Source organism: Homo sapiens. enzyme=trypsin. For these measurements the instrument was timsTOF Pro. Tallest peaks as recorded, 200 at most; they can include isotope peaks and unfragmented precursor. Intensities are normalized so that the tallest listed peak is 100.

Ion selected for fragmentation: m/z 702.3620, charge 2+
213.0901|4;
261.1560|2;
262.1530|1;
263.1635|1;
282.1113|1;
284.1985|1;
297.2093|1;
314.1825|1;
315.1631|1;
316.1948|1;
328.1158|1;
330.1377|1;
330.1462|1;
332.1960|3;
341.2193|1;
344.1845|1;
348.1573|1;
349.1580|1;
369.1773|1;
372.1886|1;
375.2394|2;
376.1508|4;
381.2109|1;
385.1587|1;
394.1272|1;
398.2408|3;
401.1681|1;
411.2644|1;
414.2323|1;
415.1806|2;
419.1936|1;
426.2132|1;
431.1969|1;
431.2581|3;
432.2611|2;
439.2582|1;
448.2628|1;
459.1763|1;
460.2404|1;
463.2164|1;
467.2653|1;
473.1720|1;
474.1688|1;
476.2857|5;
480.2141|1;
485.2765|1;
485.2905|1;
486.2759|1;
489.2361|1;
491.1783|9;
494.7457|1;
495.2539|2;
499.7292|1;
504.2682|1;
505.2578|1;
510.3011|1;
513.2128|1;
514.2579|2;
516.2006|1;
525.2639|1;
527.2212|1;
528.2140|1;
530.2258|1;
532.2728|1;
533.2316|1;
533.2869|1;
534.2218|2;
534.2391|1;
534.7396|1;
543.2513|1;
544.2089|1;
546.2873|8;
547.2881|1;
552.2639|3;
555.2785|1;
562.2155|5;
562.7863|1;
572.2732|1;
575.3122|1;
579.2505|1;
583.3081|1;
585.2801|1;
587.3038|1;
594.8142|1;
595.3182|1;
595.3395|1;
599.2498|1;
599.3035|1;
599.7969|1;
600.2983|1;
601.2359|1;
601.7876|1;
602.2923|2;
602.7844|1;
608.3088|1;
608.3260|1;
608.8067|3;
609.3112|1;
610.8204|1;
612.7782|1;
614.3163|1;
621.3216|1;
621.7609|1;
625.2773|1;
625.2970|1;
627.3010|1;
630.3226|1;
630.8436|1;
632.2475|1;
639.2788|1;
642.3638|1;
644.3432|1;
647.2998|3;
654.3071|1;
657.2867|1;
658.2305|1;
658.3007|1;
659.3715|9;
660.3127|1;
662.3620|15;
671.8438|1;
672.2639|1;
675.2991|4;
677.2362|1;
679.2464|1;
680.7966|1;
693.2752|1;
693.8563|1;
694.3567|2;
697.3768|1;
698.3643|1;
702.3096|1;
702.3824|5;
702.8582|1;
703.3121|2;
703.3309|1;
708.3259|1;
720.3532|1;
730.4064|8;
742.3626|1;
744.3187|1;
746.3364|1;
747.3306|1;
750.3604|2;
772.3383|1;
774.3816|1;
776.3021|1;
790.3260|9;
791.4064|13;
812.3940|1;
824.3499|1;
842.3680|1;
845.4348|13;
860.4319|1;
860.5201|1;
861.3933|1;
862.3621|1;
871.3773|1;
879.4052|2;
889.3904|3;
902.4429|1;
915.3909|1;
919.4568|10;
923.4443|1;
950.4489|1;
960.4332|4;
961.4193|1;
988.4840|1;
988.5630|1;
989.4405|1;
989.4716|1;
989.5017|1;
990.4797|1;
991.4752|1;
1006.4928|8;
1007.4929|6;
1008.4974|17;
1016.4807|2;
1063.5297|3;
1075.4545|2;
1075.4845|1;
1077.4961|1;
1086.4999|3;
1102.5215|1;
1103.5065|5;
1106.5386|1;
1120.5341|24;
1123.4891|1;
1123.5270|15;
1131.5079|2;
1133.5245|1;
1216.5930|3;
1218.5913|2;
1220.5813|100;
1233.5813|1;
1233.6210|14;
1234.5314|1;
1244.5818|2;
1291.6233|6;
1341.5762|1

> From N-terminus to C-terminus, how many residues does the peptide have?
12 residues in total.

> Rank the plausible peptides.
AVINSQEWTLSR (99%)

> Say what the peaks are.
y2 262.1530
y3 375.2394
y4 476.2857
y5 662.3620
y6 791.4064
y7 919.4568
y7^2 460.2404
y8 1006.4928
y9 1120.5341
y10 1233.6210
b3 284.1985
b4 398.2408
b5 485.2765
b7 742.3626
y5-H2O 644.3432
y6-NH3 774.3816
y7-NH3 902.4429
y8-H2O 988.4840
y8-NH3 989.4716
y8-H2O^2 494.7457
y9-H2O 1102.5215
y9-NH3 1103.5065
y9-NH3^2 552.2639
y10-NH3 1216.5930
y10-H2O^2 608.3088
y10-NH3^2 608.8067
b4-NH3 381.2109
b5-H2O 467.2653
b6-H2O 595.3182
precursor-NH3^2 693.8563
internal-VINS 414.2323
y10-NH3^2 iso1 609.3112
precursor-NH3^2 iso1 694.3567
y8 iso1 1007.4929
Probably co-isolated: LAPDYDALDVANK, 2+, precursor 702.87. Ions: y2 261.1560, y3 332.1960, y5 546.2873, y6 659.3715, b6 675.2991, y7 730.4064, b7 746.3364, y8 845.4348, y9 1008.4974, y10 1123.5270, y11 1220.5813, y12 1291.6233